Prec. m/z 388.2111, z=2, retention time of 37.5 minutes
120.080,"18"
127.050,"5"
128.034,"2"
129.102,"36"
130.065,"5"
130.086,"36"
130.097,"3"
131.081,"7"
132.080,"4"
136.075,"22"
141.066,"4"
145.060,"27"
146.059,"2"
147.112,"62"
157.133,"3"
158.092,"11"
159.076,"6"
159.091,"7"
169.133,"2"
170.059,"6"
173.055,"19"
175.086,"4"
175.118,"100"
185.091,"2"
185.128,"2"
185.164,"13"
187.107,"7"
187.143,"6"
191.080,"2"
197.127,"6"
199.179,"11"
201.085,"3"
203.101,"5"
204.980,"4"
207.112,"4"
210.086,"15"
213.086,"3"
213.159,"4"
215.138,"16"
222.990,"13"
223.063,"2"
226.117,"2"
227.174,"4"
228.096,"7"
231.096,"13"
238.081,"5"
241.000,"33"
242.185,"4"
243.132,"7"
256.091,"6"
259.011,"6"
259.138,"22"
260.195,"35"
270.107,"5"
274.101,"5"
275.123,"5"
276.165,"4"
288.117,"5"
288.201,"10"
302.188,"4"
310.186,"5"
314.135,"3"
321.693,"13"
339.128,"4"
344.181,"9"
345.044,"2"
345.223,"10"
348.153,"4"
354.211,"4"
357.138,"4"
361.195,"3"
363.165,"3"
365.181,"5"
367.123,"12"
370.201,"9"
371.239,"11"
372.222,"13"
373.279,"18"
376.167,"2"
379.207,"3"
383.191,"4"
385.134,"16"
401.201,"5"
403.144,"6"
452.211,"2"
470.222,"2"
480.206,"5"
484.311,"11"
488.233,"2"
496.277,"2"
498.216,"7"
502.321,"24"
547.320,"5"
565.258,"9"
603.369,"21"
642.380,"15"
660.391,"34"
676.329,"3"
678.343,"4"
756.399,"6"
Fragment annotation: 129.102 = y(1)-H2O, 130.086 = y(1)-NH3, 145.060 = a(2), 147.112 = y(1), 173.055 = b(2), 242.185 = y(2)-H2O, 256.091 = b(3)-H2O, 260.195 = y(2), 270.107 = internal GTE-H2O, 274.101 = b(3), 288.117 = internal GTE, 302.188 = y(5)^2+, 321.693 = y(6)-H2O^2+, 344.181 = internal TEI, 373.279 = y(3), 379.207 = prec-H2O^2+, 385.134 = b(4)-H2O, 401.201 = internal GTEI, 403.144 = b(4), 484.311 = y(4)-H2O, 498.216 = b(5)-H2O, 502.321 = y(4), 603.369 = y(5), 642.380 = y(6)-H2O, 660.391 = y(6)
First choice: N(deam)GTEILK
Match probability: 0.99
Modifications: deamidation on N1
Chemical formula: C33H58N8O13
Precursor error: -6.0 ppm
Share of listed intensity explained: 42%
Bonds covered: 6 of 6
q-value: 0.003
Protein's organism: Mus musculus
Observed mass: 774.408 Da
Residues the ladder does not order: none

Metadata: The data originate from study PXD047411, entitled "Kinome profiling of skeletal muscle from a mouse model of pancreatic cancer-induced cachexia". The biological material was derived from Mus musculus. The sample: strain: C57BL/6J; material: quadriceps muscle; extract: multiplexed kinase inhibitor bead enrichment. Peptides were generated by digestion with trypsin. The spectra come from Q Exactive HF, and fragmentation was by HCD.